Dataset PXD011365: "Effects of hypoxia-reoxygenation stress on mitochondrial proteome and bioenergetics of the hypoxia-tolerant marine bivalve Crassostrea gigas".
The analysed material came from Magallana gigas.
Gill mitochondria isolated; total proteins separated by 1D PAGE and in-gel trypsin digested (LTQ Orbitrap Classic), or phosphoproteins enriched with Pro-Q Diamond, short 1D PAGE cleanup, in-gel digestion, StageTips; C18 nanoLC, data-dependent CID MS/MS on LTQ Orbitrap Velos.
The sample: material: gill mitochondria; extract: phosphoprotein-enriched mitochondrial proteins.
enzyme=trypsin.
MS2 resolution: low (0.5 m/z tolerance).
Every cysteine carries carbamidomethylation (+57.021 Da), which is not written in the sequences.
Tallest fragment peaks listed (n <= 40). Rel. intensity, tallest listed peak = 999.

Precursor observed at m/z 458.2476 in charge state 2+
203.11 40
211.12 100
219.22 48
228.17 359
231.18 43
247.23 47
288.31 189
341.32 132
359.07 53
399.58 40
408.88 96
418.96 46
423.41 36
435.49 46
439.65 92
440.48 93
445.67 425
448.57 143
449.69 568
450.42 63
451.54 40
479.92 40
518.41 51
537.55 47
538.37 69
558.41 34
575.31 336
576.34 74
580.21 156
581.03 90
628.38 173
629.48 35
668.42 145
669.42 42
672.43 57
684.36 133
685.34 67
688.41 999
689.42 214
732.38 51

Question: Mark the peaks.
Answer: {"y2+ +IR": 288.31, "y4+ +DD": 518.41, "y5+ +G": 575.31, "y6+ +L": 688.41, "y7++ +Q": 408.88, "b2+ +VQ": 228.17, "b3+ +L": 341.32, "b6+ +GDD": 628.38, "y5-NH3+": 558.41, "b2-NH3+": 211.12, "parent-H2O++": 449.69, "y5+ iso1": 576.34, "b6+ iso1": 629.48, "y6+ iso1": 689.42}

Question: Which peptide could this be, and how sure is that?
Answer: VQLGDDIR (very high, 99%)